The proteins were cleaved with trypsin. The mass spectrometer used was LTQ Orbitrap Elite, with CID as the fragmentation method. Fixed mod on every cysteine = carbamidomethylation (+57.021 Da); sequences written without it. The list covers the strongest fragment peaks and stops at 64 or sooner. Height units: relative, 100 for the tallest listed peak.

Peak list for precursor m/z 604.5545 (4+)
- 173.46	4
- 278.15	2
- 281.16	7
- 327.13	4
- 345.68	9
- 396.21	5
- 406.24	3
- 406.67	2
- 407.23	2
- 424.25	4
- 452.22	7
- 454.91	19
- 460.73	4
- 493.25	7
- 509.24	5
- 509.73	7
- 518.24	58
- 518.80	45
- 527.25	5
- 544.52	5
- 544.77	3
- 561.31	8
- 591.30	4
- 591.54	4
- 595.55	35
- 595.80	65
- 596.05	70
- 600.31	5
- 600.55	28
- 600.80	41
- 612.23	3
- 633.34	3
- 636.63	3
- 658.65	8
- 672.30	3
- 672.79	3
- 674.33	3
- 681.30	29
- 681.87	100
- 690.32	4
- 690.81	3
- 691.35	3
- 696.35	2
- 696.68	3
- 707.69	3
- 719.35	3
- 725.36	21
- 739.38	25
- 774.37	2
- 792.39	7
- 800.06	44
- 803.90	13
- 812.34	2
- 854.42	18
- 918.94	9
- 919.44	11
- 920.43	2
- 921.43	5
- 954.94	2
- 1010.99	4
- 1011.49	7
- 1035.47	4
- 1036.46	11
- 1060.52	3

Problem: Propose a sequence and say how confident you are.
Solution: QLSIHETEDPNDNRYLLVMK
Est. probability: 99%

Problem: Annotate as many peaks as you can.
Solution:
278.15	y2
281.16	b5-H2O++
327.13	internal-DPN
345.68	b6-H2O++
396.21	b7-H2O++
424.25	b4-H2O
454.91	y11+++
460.73	b8-H2O++
493.25	y12+++
518.24	b9-H2O++
518.80	y8++
527.25	b9++
561.31	b5-H2O
633.34	y10++
658.65	y16+++
681.30	b12-H2O++
681.87	y11++
691.35	b6-NH3
696.35	y17+++
696.68	y17+++ 13C
725.36	y18+++
739.38	y12++
792.39	b7-NH3
803.90	y13++
854.42	y14++
918.94	y15++
919.44	y15++ 13C
921.43	b8-NH3
954.94	b16-NH3++
1010.99	b17-H2O++
1011.49	b17-NH3++
1035.47	b9-H2O
1036.46	b9-NH3
1060.52	b18-H2O++

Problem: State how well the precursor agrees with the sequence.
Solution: The deviation from the calculated m/z of 604.5548 is -0.5 ppm.

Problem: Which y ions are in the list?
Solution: y2, y8, y10, y11, y12, y13, y14, y15, y16, y17 and y18.

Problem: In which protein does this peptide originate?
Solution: Sodium/potassium-transporting ATPase subunit alpha-3 (Atp1a3, Q6PIC6), residues 479 to 498.

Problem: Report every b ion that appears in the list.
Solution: b9.